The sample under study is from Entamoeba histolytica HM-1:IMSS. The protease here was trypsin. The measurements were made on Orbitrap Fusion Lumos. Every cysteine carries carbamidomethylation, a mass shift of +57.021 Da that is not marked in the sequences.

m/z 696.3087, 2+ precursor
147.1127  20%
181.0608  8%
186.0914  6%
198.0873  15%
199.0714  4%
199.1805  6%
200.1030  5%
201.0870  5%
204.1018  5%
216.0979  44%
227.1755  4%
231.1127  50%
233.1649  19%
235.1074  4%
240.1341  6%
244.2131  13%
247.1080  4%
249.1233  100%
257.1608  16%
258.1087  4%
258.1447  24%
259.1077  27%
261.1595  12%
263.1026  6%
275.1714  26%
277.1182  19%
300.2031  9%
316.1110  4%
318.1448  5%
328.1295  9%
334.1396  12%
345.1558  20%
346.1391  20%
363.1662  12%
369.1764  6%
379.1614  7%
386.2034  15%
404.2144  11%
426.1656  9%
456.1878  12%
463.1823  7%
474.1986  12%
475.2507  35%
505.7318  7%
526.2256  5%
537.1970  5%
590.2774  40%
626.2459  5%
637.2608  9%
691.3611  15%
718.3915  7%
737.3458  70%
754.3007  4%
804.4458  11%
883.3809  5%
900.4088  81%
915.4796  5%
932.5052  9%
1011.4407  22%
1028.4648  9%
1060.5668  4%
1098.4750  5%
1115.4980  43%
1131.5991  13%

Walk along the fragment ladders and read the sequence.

Since the precursor at m/z 696.3087 has charge 2+, its neutral mass is 1390.603 Da.

Start at 19.018 (water plus a proton) and follow the y series from the C-terminus:
y1 147.1127: +128.0949 = K
y2 275.1714: +128.0587 = Q
y3 404.2144: +129.0430 = E
y4 475.2507: +71.0363 = A
y5 590.2774: +115.0267 = D
y6 737.3458: +147.0684 = F
y7 900.4088: +163.0630 = Y
y8 1028.4648: +128.0560 = Q
y9 1115.4980: +87.0332 = S
Gap from the last y ion to MH+: 276.11 = a gap that could be E + F

The steps fix [276.11]SQYFDAEQK, where a mass stands for residues that they leave open.

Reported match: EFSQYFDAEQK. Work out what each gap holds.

276.11 Da is EF, whose residues add up to 276.111.
Peptide mass: 1390.604 Da (calculated).

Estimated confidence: 99%
Marked peaks:
ion	m/z
y(1)	147.11
internal SQ-H2O	198.09
internal AE	201.09
internal SQ	216.10
internal FS	235.11
a(2)	249.12
y(2)-H2O	257.16
internal EQ	258.11
y(2)-NH3	258.14
b(2)-H2O	259.11
internal FD	263.10
y(2)	275.17
b(2)	277.12
internal DAE	316.11
internal FDA	334.14
internal FSQ-H2O	345.16
b(3)-H2O	346.14
internal FSQ	363.17
y(6)(2+)	369.18
internal SQY	379.16
y(3)-H2O	386.20
y(3)	404.21
internal YFD	426.17
internal FDAE	463.18
b(4)-H2O	474.20
y(4)	475.25
y(8)-H2O(2+)	505.73
internal FSQY	526.23
y(5)	590.28
b(5)-H2O	637.26
y(6)	737.35
y(7)-NH3	883.38
y(7)	900.41
y(8)-NH3	1011.44
y(8)	1028.46
y(9)-NH3	1098.48
y(9)	1115.50